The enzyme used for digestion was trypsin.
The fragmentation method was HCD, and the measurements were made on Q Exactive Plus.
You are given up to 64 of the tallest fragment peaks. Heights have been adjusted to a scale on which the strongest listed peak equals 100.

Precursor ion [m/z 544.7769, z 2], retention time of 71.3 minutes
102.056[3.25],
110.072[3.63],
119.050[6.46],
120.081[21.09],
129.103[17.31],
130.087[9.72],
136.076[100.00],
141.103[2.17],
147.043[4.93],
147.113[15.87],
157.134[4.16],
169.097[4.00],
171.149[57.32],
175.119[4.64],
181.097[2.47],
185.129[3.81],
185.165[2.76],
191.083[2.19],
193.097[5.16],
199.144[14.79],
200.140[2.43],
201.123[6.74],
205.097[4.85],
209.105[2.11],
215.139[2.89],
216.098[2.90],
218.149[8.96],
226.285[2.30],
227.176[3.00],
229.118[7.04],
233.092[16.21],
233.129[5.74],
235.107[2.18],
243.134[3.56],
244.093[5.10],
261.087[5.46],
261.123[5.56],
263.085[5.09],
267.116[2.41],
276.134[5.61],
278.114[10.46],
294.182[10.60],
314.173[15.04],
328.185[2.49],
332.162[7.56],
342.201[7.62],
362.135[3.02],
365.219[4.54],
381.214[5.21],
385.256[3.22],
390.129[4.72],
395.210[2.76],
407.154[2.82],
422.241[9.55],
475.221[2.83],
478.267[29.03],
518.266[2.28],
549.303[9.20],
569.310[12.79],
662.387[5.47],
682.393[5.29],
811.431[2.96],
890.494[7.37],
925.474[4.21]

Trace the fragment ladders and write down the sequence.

The neutral mass is 1087.539 Da for the 2+ precursor at m/z 544.7769.

Series: y; read from: C-terminus; start: water plus a proton (19.018):
y1 147.113: +128.095 = K
y2 294.182: +147.069 = F
y3 365.219: +71.037 = A
y4 422.241: +57.022 = G
y5 569.310: +147.069 = F
y6 682.393: +113.083 = L/I
y7 811.431: +129.038 = E
y8 925.474: +114.043 = N
Delta mass, final y ion to intact peptide (MH+): 163.07 = Y

b series | from N-terminus | start H+ (1.007):
b2 278.114: +277.107 = a gap (could be N + Y, in either order)
b3 407.154: +129.040 = E

With a calculated mass of 1087.534 Da, YNELFGAFK is the matched peptide. The mass differences alone cannot distinguish L from I.

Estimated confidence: 99%
Labelled peaks: E immonium 102.056, F immonium 120.081, y1-18 129.103, y1-17 130.087, Y immonium 136.076, y1 147.113, b2-17 261.087, int FGA 276.134, b2 278.114, y2 294.182, y3 365.219, b3-17 390.129, b3 407.154, y4 422.241, y5 569.310, y6 682.393, y7 811.431, y8 925.474
Looks chimeric with: VVDLLAPYAK, charge 2, m/z 544.82; its peaks: b2 199.144, y2 218.149, b3 314.173, y3 381.214, y4 478.267, y5 549.303, y6 662.387, y8 890.494